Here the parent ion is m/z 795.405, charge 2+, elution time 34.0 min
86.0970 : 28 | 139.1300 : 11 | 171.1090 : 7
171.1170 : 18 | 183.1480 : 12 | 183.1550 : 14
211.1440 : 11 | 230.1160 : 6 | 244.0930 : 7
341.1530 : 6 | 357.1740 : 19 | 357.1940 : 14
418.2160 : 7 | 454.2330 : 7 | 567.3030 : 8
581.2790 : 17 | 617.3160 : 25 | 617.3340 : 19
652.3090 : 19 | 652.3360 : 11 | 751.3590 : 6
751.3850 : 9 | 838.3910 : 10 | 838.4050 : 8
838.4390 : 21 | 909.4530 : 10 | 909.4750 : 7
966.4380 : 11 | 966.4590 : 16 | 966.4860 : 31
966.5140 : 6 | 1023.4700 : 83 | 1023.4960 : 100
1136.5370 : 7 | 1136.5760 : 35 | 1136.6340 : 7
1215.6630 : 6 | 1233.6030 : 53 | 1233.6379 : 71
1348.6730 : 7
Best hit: IGADPLGGASVAYWGR (99%)
Mods: none
Intensity explained: 57%
Residues whose order the peaks leave open: I1-G2, W14-R16
Peak identities:
86.0970 : 28 = immonium L/I | 139.1300 : 11 = unassigned | 171.1090 : 7 = b2
171.1170 : 18 = unassigned | 183.1480 : 12 = int(PL-CO) | 183.1550 : 14 = unassigned
211.1440 : 11 = int(PL) | 230.1160 : 6 = unassigned | 244.0930 : 7 = int(GAD)
341.1530 : 6 = unassigned | 357.1740 : 19 = b4 | 357.1940 : 14 = unassigned
418.2160 : 7 = y3 | 454.2330 : 7 = b5 | 567.3030 : 8 = b6
581.2790 : 17 = y4 | 617.3160 : 25 = y12^2 | 617.3340 : 19 = unassigned
652.3090 : 19 = y5 | 652.3360 : 11 = unassigned | 751.3590 : 6 = unassigned
751.3850 : 9 = y6 | 838.3910 : 10 = unassigned | 838.4050 : 8 = y7
838.4390 : 21 = unassigned | 909.4530 : 10 = y8 | 909.4750 : 7 = unassigned
966.4380 : 11 = unassigned | 966.4590 : 16 = unassigned | 966.4860 : 31 = y9
966.5140 : 6 = unassigned | 1023.4700 : 83 = unassigned | 1023.4960 : 100 = y10
1136.5370 : 7 = unassigned | 1136.5760 : 35 = y11 | 1136.6340 : 7 = unassigned
1215.6630 : 6 = unassigned | 1233.6030 : 53 = unassigned | 1233.6379 : 71 = y12
1348.6730 : 7 = y13

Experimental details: Origin (species): Streptomyces globisporus. Experimental condition: material: mycelium; setting: rhizosphere isolate of wild medicinal plants; medium: ISP-4 broth; time: 3 days growth; extract: intracellular proteins, tryptic digest. Peptides were generated by digestion with trypsin. Acquisition instrument: TripleTOF 5600.